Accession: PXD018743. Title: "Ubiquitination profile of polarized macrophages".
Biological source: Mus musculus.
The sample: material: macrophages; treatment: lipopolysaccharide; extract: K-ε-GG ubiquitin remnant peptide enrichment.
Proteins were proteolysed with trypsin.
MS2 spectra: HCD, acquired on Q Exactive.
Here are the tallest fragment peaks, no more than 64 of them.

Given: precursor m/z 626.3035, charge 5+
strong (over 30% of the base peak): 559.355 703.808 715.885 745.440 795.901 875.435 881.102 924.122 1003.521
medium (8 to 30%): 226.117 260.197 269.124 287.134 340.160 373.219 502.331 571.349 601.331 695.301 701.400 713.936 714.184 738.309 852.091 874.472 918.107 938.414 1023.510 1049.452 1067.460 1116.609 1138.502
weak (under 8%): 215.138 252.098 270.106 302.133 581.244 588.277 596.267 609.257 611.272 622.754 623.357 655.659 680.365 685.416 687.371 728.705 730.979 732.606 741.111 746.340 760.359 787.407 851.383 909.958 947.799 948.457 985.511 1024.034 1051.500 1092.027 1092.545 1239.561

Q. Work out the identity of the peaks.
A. y2 260.197, y3 502.331, y4 559.355, y5 745.440, y5 2+ 373.219, y6 874.472, y7 1003.521, y8 1116.609, y10 2+ 680.365, y11 2+ 715.885, y12 2+ 795.901, y14 2+ 909.958, y16 2+ 1023.510, y20 3+ 852.091, y21 3+ 881.102, y22 3+ 924.122, y23 3+ 947.799, b3 287.134, y7-H2O 985.511, b3-H2O 269.124, b3-NH3 270.106, b4-H2O 340.160, b13-H2O 2+ 703.808, b14-H2O 2+ 760.359, internal TAE 302.133

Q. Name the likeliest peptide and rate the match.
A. GQTAESLEEHNLDIC(cam)ADKIEEWGK(gg)IK, probability 95%

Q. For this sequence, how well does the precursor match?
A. The calculated m/z is 626.3058, so the error is -3.7 ppm.

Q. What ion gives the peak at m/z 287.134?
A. The identity of the m/z 287.134 peak is b3: the first 3 residues (GQT), charge 1+.

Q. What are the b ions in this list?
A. b3.

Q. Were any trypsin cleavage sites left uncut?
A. 1, located after K18.